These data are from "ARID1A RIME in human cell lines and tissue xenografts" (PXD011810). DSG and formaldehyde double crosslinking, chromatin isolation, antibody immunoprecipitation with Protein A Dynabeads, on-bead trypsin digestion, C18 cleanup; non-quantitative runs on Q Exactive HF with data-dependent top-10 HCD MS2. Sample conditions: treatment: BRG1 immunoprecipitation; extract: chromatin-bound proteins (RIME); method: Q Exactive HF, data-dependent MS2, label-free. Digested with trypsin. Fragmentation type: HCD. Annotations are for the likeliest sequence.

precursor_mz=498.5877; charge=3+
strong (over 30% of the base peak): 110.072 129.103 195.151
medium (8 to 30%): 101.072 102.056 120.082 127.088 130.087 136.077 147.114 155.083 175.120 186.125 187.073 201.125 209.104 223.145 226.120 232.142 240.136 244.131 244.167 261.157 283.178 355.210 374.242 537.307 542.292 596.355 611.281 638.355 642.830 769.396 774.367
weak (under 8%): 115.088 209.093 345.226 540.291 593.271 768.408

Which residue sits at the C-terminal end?
Lysine, symbol K.

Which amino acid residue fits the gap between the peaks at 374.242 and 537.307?
Between the peaks lies a gap of 163.065, matching tyrosine (Y), for which the residue mass is 163.063.

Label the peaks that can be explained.
147.114 → y1+ +K
261.157 → y2+ +N
374.242 → y3+ +L
537.307 → y4+ +Y
638.355 → y5+ +T
769.396 → y6+ +M
129.103 → y1-H2O+
130.087 → y1-NH3+
244.131 → y2-NH3+
240.136 → b2-NH3+
120.082 → b2-H2O++
611.281 → b6-NH3+
101.072 → a1+
102.056 → imm(E)
136.077 → imm(Y)

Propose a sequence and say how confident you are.
#1 QKQGEGPMTYLNK	99%

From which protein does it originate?
Grainyhead-like protein 2 homolog (GRHL2, Q6ISB3), residues 260 to 272.

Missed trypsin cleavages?
It contains 1, located after K2.

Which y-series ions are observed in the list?
y1, y2, y3, y4, y5 and y6.

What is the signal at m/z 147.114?
Identity of m/z 147.114: y1+ - the last residue (K), charge 1+.